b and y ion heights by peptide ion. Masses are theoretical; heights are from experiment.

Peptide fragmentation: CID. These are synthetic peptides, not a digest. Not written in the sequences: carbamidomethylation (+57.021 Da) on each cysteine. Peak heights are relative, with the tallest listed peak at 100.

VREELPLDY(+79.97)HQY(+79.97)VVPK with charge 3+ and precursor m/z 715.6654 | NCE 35
244.1656;23% y2, 256.1768;1% b2, 314.1767;1% b5++
343.2340;12% y3, 385.2194;2% b3, 442.3024;3% y4
475.7284;5% y7++, 476.7585;2% b8++, 514.2620;10% b4
597.2432;36% y8++, 598.2734;3% b9++, 627.3461;20% b5
654.7567;4% y9++, 666.8029;6% b10++, 685.3320;5% y5
730.8322;8% b11++, 759.8251;11% y11++, 813.3906;6% y6
816.3672;6% y12++, 837.4828;7% b7, 852.3469;45% b12++
880.8884;3% y13++, 901.8812;90% b13++, 945.4097;1% y14++
950.4495;10% y7, 951.4153;100% b14++, 952.5098;44% b8
999.9418;2% b15++, 1023.4603;2% y15++, 1195.5394;3% b9
1308.5061;1% y9, 1332.5984;2% b10

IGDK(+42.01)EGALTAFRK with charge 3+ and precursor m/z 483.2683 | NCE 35
147.1128;1% y1, 171.1128;2% b2, 261.1634;1% y4++
286.1397;1% b3, 311.6872;5% y5++, 357.1768;4% b7++
368.2292;5% y6++, 403.7478;2% y7++, 432.2585;7% y8++
450.2823;7% y3, 456.2453;1% b4, 464.2427;7% b9++
496.7798;3% y9++, 521.3195;10% y4, 581.8326;11% y10++
585.2878;2% b5, 622.3671;13% y5, 639.3461;27% y11++
642.3093;3% b6, 651.3461;5% b12++, 667.8568;100% y12++
713.3464;9% b7, 735.4512;2% y6, 826.4305;3% b8

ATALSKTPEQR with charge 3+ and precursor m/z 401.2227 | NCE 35
173.0921;9% b2, 265.1401;6% y4++, 303.1775;1% y2
315.6639;1% y5++, 337.1976;2% b7++, 357.2133;4% b4
379.7114;3% y6++, 423.2274;22% y7++, 479.7694;16% y8++
515.2880;100% y9++, 529.2729;4% y4, 565.8118;3% y10++
673.3879;1% b7

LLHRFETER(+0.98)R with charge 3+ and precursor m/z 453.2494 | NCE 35
175.1190;4% y1, 227.1754;5% b2, 332.2041;4% y2
364.2343;3% b3, 398.7269;6% b6++, 497.7569;6% y7++
513.7720;4% b8++, 562.2944;4% y4, 566.2863;100% y8++
622.8284;11% y9++

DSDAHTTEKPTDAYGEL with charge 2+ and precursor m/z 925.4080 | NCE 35
318.1660;2% y3, 481.2293;7% y4, 526.1892;12% b5
552.2664;6% y5, 592.2650;1% b11++, 627.2369;16% b6
649.7784;4% b12++, 667.2933;4% y6, 685.2969;6% b13++
728.2845;7% b7, 731.3464;16% y13++, 766.8650;47% y14++
768.3410;7% y7, 795.3394;13% b15++, 824.3785;6% y15++
857.3271;31% b8, 859.8607;100% b16++, 865.3938;29% y8
867.8945;29% y16++, 985.4221;22% b9, 993.4888;16% y9
1122.5314;6% y10, 1183.5226;5% b11, 1223.5790;15% y11
1298.5496;15% b12, 1324.6267;19% y12, 1369.5867;14% b13
1461.6857;3% y13, 1532.7228;3% y14

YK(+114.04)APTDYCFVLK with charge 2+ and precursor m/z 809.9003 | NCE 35
260.1969;4% y2, 359.2653;2% y3, 406.2085;28% b2
477.2456;49% b3, 506.3337;2% y4, 523.2548;1% y8++
557.2371;1% b8++, 574.2984;1% b4, 607.2997;2% y10++
630.7713;2% b9++, 666.3643;4% y5, 675.3461;3% b5
680.3055;5% b10++, 728.3687;8% y11++, 790.3730;8% b6
829.4277;13% y6, 944.4546;3% y7, 953.4363;2% b7
1045.5023;3% y8, 1113.4669;2% b8, 1142.5551;100% y9
1213.5922;86% y10, 1260.5354;2% b9, 1359.6038;5% b10
1472.6879;4% b11

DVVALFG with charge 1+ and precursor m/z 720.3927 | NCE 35
314.1711;4% b3, 385.2082;17% b4, 407.2289;2% y4
498.2922;53% b5, 506.2973;2% y5, 645.3607;100% b6

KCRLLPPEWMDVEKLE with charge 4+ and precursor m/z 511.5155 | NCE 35
148.0604;3% y1, 186.7775;4% b4+++, 259.6447;2% y4++
261.1445;5% y2, 309.1789;13% y5++, 336.2047;5% b5++
366.6924;21% y6++, 384.7311;1% b6++, 389.2395;8% y3
394.2147;10% b9+++, 432.2126;17% y7++, 433.2575;8% b7++
437.8949;34% b10+++, 445.2340;2% b3, 476.2372;17% b11+++
497.7787;32% b8++, 518.2820;39% y4, 525.2523;6% y8++
552.2742;6% b13+++, 558.3181;1% b4, 585.6431;2% y14+++
589.7736;4% y9++, 590.8184;93% b9++, 594.9725;13% b14+++
617.3505;24% y5, 632.6672;95% b15+++, 638.2999;7% y10++
656.3387;49% b10++, 671.4021;8% b5, 713.8521;100% b11++
732.3774;64% y6, 763.3864;4% b12++, 827.9077;3% b13++
863.4179;3% y7, 891.9551;4% b14++

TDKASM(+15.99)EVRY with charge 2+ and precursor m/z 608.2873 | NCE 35
217.0819;1% b2, 338.1823;13% y2, 345.1768;9% b3
416.2140;24% b4, 436.2025;1% y7++, 437.2507;28% y3
500.2500;100% y8++, 503.2460;8% b5, 517.7504;41% b9++
557.7635;8% y9++, 566.2933;8% y4, 650.2814;3% b6
713.3287;9% y5, 779.3240;12% b7, 800.3607;53% y6
871.3978;59% y7, 878.3924;8% b8, 999.4928;5% y8

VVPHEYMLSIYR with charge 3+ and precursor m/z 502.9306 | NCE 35
199.1441;7% b2, 326.1949;3% y5++, 338.1823;5% y2
428.7047;5% b7++, 451.2664;3% y3, 485.2468;23% b8++
538.2984;15% y4, 585.3048;2% b10++, 651.3824;5% y5
654.8239;100% y10++, 856.4022;3% b7

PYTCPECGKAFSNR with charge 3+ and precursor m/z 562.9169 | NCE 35
261.1234;9% b2, 262.1348;1% y4++, 362.1711;3% b3
376.1939;2% y3, 470.2269;14% y8++, 522.2017;5% b4
523.2623;5% y4, 534.7482;2% y9++, 583.2746;25% y10++
594.2994;7% y5, 656.2784;1% b11++, 663.2899;20% y11++
713.8137;100% y12++, 722.3944;2% y6, 748.2971;2% b6
779.4158;2% y7, 795.3454;32% y13++, 965.3492;1% b8
1165.5419;3% y10